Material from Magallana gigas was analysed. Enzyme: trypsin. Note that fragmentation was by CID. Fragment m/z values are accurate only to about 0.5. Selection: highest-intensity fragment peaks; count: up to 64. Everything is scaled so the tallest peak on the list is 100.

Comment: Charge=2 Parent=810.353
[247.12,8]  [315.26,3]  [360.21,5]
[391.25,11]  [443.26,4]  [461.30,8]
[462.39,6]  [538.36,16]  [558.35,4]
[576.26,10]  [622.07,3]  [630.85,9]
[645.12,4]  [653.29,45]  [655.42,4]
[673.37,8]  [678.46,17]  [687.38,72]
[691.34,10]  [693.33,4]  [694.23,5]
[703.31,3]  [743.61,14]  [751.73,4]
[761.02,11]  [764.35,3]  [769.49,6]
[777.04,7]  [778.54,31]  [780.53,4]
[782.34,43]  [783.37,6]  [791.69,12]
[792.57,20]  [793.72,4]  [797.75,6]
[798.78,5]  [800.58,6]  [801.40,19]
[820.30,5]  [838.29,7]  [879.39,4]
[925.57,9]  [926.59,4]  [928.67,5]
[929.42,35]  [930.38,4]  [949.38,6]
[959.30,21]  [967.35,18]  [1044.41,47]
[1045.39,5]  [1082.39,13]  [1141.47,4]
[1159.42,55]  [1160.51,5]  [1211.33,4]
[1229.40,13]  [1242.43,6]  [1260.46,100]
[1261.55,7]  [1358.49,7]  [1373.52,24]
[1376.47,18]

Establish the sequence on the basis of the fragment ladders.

The uncharged mass of the precursor at m/z 810.353 (2+) is 1618.691 Da.

From the C-terminus, the y series, with water plus one proton (19.018) as its origin:
y ion 391.25: +372.23 = a gap consistent with W + W
y ion 538.36: +147.11 = a gap consistent with F, or M(+15.99)
y ion 653.29: +114.93 = D
y ion 782.34: +129.05 = E
y ion 929.42: +147.08 = F
y ion 1044.41: +114.99 = D
y ion 1159.42: +115.01 = D
y ion 1260.46: +101.04 = T
y ion 1373.52: +113.06 = L/I
What is left from the last y ion to MH+: 246.18 = maybe D + M, or F + V, or M(+15.99) + V; order not shown

From the N-terminus, the b series, with one proton (1.007) as its origin:
b2 247.12: +246.11 = maybe D + M, or F + V, or M(+15.99) + V; order not shown
b3 360.21: +113.09 = L/I
b4 461.30: +101.09 = T
b5 576.26: +114.96 = D
b6 691.34: +115.08 = D
b7 838.29: +146.95 = F
b8 967.35: +129.06 = E
b9 1082.39: +115.04 = D
b10 1229.40: +147.01 = a gap consistent with F, or M(+15.99)
b11 1376.47: +147.07 = a gap consistent with F, or M(+15.99)
Taking water and the last b ion from MH+ leaves 225.22 = maybe K/Q + P; order not shown

Putting the steps together: [gap 246.11]LTDDFED[gap 147.01][gap 147.07][gap 225.22]. This is not a full sequence. Each L may be isoleucine.

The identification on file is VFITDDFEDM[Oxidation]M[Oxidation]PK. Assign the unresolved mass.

- VF: calculated 246.137, observed 246.11
- M[Oxidation]: calculated 147.035, observed 147.01
- M[Oxidation]: calculated 147.035, observed 147.07
- PK: calculated 225.148, observed 225.22
The peptide's calculated mass is 1618.689 Da.

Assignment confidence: firm, 99%
Annotation: b2 = 247.12, b3 = 360.21, y3 = 391.25, b4-H2O = 443.26, b4 = 461.30, y4 = 538.36, b5-H2O = 558.35, b5 = 576.26, y10++ = 630.85, y5 = 653.29, b6-H2O = 673.37, y11-H2O++ = 678.46, y11++ = 687.38, b6 = 691.34, y12++ = 761.02, y6-H2O = 764.35, y6 = 782.34, y6 iso1 = 783.37, p-H2O++ = 801.40, b7-H2O = 820.30, b7 = 838.29, y7 = 929.42, y7 iso1 = 930.38, b8-H2O = 949.38, b8 = 967.35, y8 = 1044.41, y8 iso1 = 1045.39, b9 = 1082.39, y9-H2O = 1141.47, y9 = 1159.42, y9 iso1 = 1160.51, b10 = 1229.40, y10-H2O = 1242.43, y10 = 1260.46, y10 iso1 = 1261.55, b11-H2O = 1358.49, y11 = 1373.52, b11 = 1376.47